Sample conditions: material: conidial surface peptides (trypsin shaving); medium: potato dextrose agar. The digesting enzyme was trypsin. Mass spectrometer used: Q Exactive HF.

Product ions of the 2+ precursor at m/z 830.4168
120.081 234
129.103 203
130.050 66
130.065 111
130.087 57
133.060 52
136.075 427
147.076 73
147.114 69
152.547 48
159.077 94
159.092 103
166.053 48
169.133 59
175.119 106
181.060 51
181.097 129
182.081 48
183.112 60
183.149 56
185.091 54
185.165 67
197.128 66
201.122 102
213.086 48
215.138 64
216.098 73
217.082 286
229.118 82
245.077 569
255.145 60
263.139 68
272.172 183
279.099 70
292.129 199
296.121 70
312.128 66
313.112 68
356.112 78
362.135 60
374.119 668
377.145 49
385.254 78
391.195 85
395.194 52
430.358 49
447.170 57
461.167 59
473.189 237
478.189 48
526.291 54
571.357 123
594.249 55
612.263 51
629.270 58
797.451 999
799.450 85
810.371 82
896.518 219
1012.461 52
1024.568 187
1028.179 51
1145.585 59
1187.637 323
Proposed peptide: DEEVYQVPESVLPR (prob. 99%)
Modifications: none; Error: +2.3 ppm; Matched intensity: 63%; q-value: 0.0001; Measured neutral mass: 1658.819 Da; Peptide ends: one end was not made by the enzyme; Order not shown by the fragments: D1-E2, P8-E9, S10-V11
Labelled peaks:
120.081 234 n/a
129.103 203 n/a
130.050 66 n/a
130.065 111 n/a
130.087 57 n/a
133.060 52 n/a
136.075 427 imm Y
147.076 73 n/a
147.114 69 n/a
152.547 48 n/a
159.077 94 n/a
159.092 103 n/a
166.053 48 n/a
169.133 59 internal VP-CO
175.119 106 y1
181.060 51 n/a
181.097 129 n/a
182.081 48 n/a
183.112 60 n/a
183.149 56 n/a
185.091 54 n/a
185.165 67 n/a
197.128 66 internal VP
201.122 102 internal EV-CO
213.086 48 n/a
215.138 64 n/a
216.098 73 n/a
217.082 286 a2
229.118 82 internal EV
245.077 569 b2
255.145 60 y2-NH3
263.139 68 internal VY
272.172 183 y2
279.099 70 n/a
292.129 199 internal YQ
296.121 70 n/a
312.128 66 n/a
313.112 68 n/a
356.112 78 b3-H2O
362.135 60 n/a
374.119 668 b3
377.145 49 n/a
385.254 78 y3
391.195 85 internal VYQ
395.194 52 n/a
430.358 49 n/a
447.170 57 n/a
461.167 59 n/a
473.189 237 b4
478.189 48 n/a
526.291 54 n/a
571.357 123 y5
594.249 55 n/a
612.263 51 n/a
629.270 58 n/a
797.451 999 y7
799.450 85 n/a
810.371 82 n/a
896.518 219 y8
1012.461 52 n/a
1024.568 187 y9
1028.179 51 n/a
1145.585 59 n/a
1187.637 323 y10